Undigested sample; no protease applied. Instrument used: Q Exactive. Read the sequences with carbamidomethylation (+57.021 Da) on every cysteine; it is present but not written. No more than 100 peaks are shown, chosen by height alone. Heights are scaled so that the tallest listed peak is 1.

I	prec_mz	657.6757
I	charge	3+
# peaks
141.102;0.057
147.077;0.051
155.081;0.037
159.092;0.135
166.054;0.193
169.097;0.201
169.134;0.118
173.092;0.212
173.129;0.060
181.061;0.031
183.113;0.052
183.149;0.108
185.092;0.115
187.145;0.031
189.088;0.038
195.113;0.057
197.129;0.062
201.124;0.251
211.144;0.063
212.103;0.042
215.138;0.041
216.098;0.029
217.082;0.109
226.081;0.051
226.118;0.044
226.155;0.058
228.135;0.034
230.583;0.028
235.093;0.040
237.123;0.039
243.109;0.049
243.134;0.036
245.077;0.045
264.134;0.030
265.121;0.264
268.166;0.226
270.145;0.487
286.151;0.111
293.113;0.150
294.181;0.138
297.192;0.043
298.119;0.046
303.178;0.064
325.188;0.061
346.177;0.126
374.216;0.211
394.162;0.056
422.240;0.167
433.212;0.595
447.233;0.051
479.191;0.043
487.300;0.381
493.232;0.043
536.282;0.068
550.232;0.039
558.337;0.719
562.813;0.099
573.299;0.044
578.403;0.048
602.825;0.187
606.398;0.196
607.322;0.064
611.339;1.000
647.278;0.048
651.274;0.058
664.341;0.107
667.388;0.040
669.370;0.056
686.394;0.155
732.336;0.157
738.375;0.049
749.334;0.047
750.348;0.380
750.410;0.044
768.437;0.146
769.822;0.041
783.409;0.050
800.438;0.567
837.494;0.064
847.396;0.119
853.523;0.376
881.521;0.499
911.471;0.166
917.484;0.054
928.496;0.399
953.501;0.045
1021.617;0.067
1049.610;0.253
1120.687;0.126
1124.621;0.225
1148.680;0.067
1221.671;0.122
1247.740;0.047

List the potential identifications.
1. VTYEWAPPVQNQALARQ: 99%

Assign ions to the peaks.
147.077 (y1), 303.178 (y2), 374.216 (y3), 487.300 (y4), 558.337 (y5), 686.394 (y6), 800.438 (y7), 928.496 (y8), 1124.621 (y10), 562.813 (y10(2+)), 1221.671 (y11), 611.339 (y11(2+)), 201.124 (b2), 493.232 (b4), 750.348 (b6), 847.396 (b7), 286.151 (y2-NH3), 669.370 (y6-NH3), 783.409 (y7-NH3), 911.471 (y8-NH3), 602.825 (y11-NH3(2+)), 183.113 (b2-H2O), 346.177 (b3-H2O), 732.336 (b6-H2O), 173.129 (a2), 141.102 (int. AP-CO), 169.097 (int. AP), 169.134 (int. PV-CO), 195.113 (int. PP), 197.129 (int. PV), 228.135 (int. VQ), 237.123 (int. TY-CO), 243.109 (int. QN), 265.121 (int. TY), 293.113 (int. YE), 294.181 (int. PPV), 325.188 (int. PVQ), 394.162 (int. TYE), 422.240 (int. PPVQ), 479.191 (int. YEW), 536.282 (int. PPVQN), 550.232 (int. YEWA), 664.341 (int. PPVQNQ), 159.092 (immonium W)